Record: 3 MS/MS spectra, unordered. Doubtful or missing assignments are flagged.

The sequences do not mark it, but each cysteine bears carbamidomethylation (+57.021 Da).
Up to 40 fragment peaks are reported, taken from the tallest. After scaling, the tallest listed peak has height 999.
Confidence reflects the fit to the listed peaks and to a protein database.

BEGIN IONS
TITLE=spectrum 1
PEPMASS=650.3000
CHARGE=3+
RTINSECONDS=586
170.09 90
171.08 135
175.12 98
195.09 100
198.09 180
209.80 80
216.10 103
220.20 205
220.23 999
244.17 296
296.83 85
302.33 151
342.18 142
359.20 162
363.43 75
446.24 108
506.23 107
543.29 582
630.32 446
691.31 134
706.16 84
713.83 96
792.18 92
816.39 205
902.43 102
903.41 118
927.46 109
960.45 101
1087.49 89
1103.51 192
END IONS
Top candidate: QSLGHGQHGSGSGQ[Deamidated]SPSPSR, probability 0.90 or QSLGHGQ[Deamidated]HGSGSGQSPSPSR, probability 0.05
The fragments leave the site open.
Matched intensity: 51%
Protein's organism: Homo sapiens
Matched peaks (top candidate): [(543.29, "y5"), (630.32, "y6"), (816.39, "y8"), (198.09, "b2-H2O"), (359.20, "y3"), (342.18, "y3-NH3"), (691.31, "b7-NH3"), (903.41, "y9"), (446.24, "y4"), (506.23, "b5-NH3"), (216.10, "b2"), (902.43, "b9"), (960.45, "y10"), (195.09, "int GH"), (175.12, "y1"), (713.83, "y15^2+")]

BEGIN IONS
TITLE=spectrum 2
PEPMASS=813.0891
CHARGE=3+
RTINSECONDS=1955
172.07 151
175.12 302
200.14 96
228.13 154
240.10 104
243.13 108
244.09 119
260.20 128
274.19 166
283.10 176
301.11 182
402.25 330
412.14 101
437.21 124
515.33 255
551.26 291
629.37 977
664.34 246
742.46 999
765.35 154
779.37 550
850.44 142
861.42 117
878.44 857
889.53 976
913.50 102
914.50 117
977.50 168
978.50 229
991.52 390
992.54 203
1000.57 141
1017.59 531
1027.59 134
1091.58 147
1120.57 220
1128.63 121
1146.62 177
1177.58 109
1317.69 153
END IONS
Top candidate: LGEHNIDVLEGNEQFINAAKII, probability 0.90
Matched intensity: 32%
Protein's organism: Sus scrofa
Peptide ends: one end was not made by the enzyme
Matched peaks: [(878.44, "b8"), (779.37, "b7"), (991.52, "b9"), (551.26, "b5"), (664.34, "b6"), (1120.57, "b10"), (301.11, "int EGN"), (283.10, "int EGN-H2O"), (850.44, "a8"), (437.21, "b4"), (861.42, "b8-NH3"), (1177.58, "b11")]

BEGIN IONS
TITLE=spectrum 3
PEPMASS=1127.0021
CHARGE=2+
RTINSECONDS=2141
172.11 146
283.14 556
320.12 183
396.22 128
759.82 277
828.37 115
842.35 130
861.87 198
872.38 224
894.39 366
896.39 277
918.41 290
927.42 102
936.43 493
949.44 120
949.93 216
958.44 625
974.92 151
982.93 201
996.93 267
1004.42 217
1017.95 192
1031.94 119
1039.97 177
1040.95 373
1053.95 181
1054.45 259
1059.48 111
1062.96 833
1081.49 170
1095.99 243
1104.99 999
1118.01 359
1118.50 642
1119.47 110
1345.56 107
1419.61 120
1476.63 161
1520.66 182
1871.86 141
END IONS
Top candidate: SSYPGQITGNMICVGFLEGGK, carrying a calcium ion in place of two protons (+37.947 Da) at an undetermined site, probability 0.40
Matched peaks: [(1118.50, "prec-NH3^2+"), (958.44, "y18^2+"), (283.14, "int PGQ"), (1118.01, "prec-H2O^2+"), (1004.42, "y9"), (949.93, "y18-NH3^2+"), (320.12, "b3-H2O"), (1520.66, "y14"), (1039.97, "y19^2+"), (396.22, "int PGQI"), (1419.61, "y13"), (949.44, "y18-H2O^2+"), (1119.47, "b11-NH3"), (1345.56, "y12-NH3")]

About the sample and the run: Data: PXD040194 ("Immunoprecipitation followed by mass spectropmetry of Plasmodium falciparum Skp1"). Sample: Plasmodium falciparum 3D7. Protein cleavage by trypsin. Which instrument and fragmentation? Q Exactive HF and HCD.